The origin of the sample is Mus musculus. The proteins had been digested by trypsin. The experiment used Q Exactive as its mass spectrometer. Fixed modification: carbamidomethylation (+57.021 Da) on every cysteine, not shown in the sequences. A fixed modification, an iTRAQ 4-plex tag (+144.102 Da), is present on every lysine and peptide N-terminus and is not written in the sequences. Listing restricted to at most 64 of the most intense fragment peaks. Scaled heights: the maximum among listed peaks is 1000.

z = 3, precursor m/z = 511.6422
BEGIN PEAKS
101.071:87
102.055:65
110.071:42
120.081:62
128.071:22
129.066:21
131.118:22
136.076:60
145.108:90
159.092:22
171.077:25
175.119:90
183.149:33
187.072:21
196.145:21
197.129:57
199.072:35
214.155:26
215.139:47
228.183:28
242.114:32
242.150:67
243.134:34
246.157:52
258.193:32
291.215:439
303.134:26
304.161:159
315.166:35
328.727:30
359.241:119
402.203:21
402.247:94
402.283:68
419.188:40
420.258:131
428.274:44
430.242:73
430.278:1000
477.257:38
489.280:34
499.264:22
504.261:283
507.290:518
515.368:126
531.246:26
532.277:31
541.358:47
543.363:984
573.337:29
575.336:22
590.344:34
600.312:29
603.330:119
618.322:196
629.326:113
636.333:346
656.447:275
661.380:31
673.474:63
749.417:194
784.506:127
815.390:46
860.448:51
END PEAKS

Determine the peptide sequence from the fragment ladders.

The precursor is at m/z 511.6422, its charge is 3+, and its neutral mass is 1531.905 Da.

y series, C-terminal end first, starting from the mass of water plus a proton (19.018):
y1 291.215: +272.197 = K(+144.10)
y2 420.258: +129.043 = E
y3 507.290: +87.032 = S
y4 636.333: +129.043 = E
y5 749.417: +113.084 = L/I
Last y -> MH+ (whole peptide): 783.50 = a gap that this step does not resolve

The b ladder begins at 1.007 (a proton) and is read from the N-terminus:
b1 246.157: +245.150 = T with the terminal +144.10
b2 359.241: +113.084 = L/I
b3 430.278: +71.037 = A
b4 543.363: +113.085 = L/I
b5 656.447: +113.084 = L/I
b6 784.506: +128.059 = Q

It matches TLAILQIESEK, which is 1531.906 Da by calculation. These steps cannot tell L from I.

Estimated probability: 99%
Interpreted peaks:
b3	430.278
b4	543.363
y3	507.290
y1	291.215
y4	636.333
b5	656.447
y4-H2O	618.322
y5	749.417
y2	420.258
b6	784.506
a4	515.368
b2	359.241
y2-H2O	402.247
intact tag	145.108
imm. Q	101.071
a3	402.283
int(LQ)	242.150
imm. E	102.055
b1	246.157
y6-NH3	860.448
int(IE-CO)	215.139
int(IE)	243.134
y3-H2O	489.280
int(LQ-CO)	214.155